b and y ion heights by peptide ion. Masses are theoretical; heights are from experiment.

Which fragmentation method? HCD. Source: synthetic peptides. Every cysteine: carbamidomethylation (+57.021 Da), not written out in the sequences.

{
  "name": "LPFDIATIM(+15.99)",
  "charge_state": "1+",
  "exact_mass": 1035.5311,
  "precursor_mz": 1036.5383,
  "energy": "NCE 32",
  "Mz": [473.239,586.324,657.361,166.053,758.408,279.137,211.144,358.213,871.492,380.185,451.222,564.306,923.454],
  "height": [999,260,210,160,140,110,90,60,50,40,40,20,10],
  "assignment": ["b4","b5","b6","y1","b7","y2","b2","b3","b8","y3","y4","y5","y8"]
}

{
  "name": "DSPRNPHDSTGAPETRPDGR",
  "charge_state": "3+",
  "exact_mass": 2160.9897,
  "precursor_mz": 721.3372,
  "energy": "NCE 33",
  "Mz": [232.140,965.936,622.305,351.188,919.402,796.874,908.422,175.119,570.263,464.236,460.204,618.274,402.691,444.220,456.220,582.755,804.375,830.411,853.896,859.896,679.818,499.754,748.348,927.464,503.720,528.265,578.789,994.446,1235.540,554.244],
  "height": [999,656,566,403,268,239,194,119,119,104,89,89,75,75,75,75,75,75,75,75,60,45,45,45,30,30,30,30,30,15],
  "assignment": ["y2","b18++","y12++","y6++","b8","y15++","b17++","y1","b5","y8++","b8++","b12++","b7++","y4","b4","b11++","b7","y7","y16++","b16++","y13++","y9++","y14++","y8","b9++","y10++","y11++","b19++","b12","b10++"]
}

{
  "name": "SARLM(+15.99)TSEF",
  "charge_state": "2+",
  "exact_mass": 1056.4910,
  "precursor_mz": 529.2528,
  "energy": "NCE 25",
  "Mz": [892.419,166.086,763.377,676.345,575.297,446.713,295.129,382.192,315.178,338.676,428.262,899.429,159.076,483.209,630.244,743.328],
  "height": [999,699,470,260,210,200,110,60,50,50,50,40,30,30,30,30],
  "assignment": ["b8","y1","b7","b6","b5","b8++","y2","b7++","b3","b6++","b4","y7","b2","y4","y5","y6"]
}

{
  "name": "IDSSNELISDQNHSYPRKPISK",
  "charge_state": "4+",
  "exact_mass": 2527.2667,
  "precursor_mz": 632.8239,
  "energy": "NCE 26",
  "Mz": [828.926,767.393,805.735,885.468,229.118,942.010,590.648,552.953,738.382,709.371,646.268,671.357,759.352,785.410,1006.532,727.897,316.150,1063.553,663.867,147.113,234.145,523.943,794.728,825.531,413.269,494.801,517.225,538.317,606.846,872.436,1107.069],
  "height": [999,959,869,679,500,310,220,210,170,150,130,120,110,110,100,90,70,60,40,30,30,30,30,30,20,20,20,20,20,20,20],
  "assignment": ["y14++","y20+++","y21+++","y15++","b2","y16++","y15+++","y14+++","y19+++","y18+++","b6","y17+++","b7","y13++","y17++","y12++","b3","y18++","y11++","y1","y2","y13+++","b21+++","y7","y7++","y8++","b5","y9++","y10++","b8","y19++"]
}

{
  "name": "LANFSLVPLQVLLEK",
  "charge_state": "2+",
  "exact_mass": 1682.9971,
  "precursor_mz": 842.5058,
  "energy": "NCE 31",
  "Mz": [939.587,299.171,1038.656,185.128,1238.772,502.324,1151.740,601.392,389.239,446.240,533.272,276.155,729.451,147.113,646.356,1385.840,745.424,470.297,842.535],
  "height": [999,549,350,250,240,230,150,110,100,100,80,70,60,50,50,50,40,30,30],
  "assignment": ["y8","b3","y9","b2","y11","y4","y10","y5","y3","b4","b5","y2","y6","y1","b6","y12","b7","y8++","y7"]
}

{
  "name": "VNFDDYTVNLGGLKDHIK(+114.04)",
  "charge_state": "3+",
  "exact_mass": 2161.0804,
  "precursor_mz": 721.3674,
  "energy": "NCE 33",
  "Mz": [214.119,981.548,1208.675,261.156,374.240,786.431,704.899,511.299,1094.632,924.526,901.458,654.375,626.326,843.944,974.992,604.841,754.421,1307.743,1408.791,867.505,491.277,361.187,547.819],
  "height": [999,889,529,450,300,300,290,250,250,240,220,210,200,200,190,170,160,160,150,120,60,50,50],
  "assignment": ["b2","y8","y10","y1","y2","y13++","y12++","y3","y9","y7","y15++","y11++","y4","y14++","y16++","y10++","y5","y11","y12","y6","y8++","b3","y9++"]
}

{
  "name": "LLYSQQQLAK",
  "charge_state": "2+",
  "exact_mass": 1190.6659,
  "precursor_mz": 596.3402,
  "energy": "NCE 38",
  "Mz": [802.442,965.505,227.175,147.113,218.150,331.234,587.351,459.293,715.410,1078.589],
  "height": [999,789,769,420,370,310,300,270,180,170],
  "assignment": ["y7","y8","b2","y1","y2","y3","y5","y4","y6","y9"]
}

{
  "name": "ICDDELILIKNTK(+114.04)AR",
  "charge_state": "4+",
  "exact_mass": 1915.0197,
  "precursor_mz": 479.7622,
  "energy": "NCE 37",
  "Mz": [703.385,831.480,416.243,589.342,633.218,529.327,472.785,274.122,944.564,504.176,246.156,175.119,488.294,585.870,746.303,389.149,1057.648,859.387],
  "height": [999,619,509,290,270,230,220,160,160,150,120,110,100,100,90,80,40,10],
  "assignment": ["y5","y6","y6++","y4","b5","y8++","y7++","b2","y7","b4","y2","y1","y3","y9++","b6","b3","y8","b7"]
}

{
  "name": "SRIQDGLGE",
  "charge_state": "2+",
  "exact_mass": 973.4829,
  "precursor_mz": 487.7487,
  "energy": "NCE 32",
  "Mz": [657.331,205.082,770.416,148.060,827.437,600.310,329.169,300.659,485.283,385.711,618.273,244.140,731.357,375.187,318.166,357.224,414.222,490.214],
  "height": [999,969,849,569,350,340,300,270,230,190,110,80,80,70,60,40,40,40],
  "assignment": ["b6","y2","b7","y1","b8","b5","b6++","b5++","b4","b7++","y6","b2","y7","y4","y3","b3","b8++","y5"]
}